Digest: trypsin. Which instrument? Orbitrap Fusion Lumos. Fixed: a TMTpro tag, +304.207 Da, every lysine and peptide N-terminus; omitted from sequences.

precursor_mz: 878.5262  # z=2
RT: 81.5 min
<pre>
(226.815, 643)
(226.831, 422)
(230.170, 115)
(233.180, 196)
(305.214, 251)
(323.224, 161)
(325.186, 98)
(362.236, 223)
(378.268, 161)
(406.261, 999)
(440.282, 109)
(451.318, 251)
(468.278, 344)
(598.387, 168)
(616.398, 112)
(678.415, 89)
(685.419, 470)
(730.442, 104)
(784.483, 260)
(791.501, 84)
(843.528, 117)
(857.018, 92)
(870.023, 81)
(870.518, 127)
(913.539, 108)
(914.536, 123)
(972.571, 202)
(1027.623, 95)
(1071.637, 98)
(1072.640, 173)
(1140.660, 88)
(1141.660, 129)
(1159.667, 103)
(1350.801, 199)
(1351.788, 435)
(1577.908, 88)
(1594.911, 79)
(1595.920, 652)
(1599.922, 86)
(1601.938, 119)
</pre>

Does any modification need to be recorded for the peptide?
No, none to report.

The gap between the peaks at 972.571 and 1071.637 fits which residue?
The residue matching the gap of 99.066 is valine (V), residue mass 99.068.

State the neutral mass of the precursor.
The expression (m/z − 1.00728) × 2 evaluates to 1755.038 Da.

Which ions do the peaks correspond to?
[(451.318, "y1 +K"), (598.387, "y2 +F"), (685.419, "y3 +S"), (784.483, "y4 +V"), (913.539, "y5 +E"), (1140.660, "y7 +NL"), (1350.801, "y9 +PL"), (406.261, "b1 +T"), (616.398, "b3 +PL"), (730.442, "b4 +N"), (843.528, "b5 +L"), (972.571, "b6 +E"), (1071.637, "b7 +V"), (1141.660, "b8-NH3"), (378.268, "a1"), (870.023, "prec-NH3(2+)"), (325.186, "internal-PLN"), (305.214, "intact tag"), (870.518, "prec-NH3(2+) M+1"), (914.536, "y5 M+1")]

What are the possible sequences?
* TPLNLEVSFK	99%

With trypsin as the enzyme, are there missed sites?
No, none.

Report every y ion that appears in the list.
y1, y2, y3, y4, y5, y7 and y9.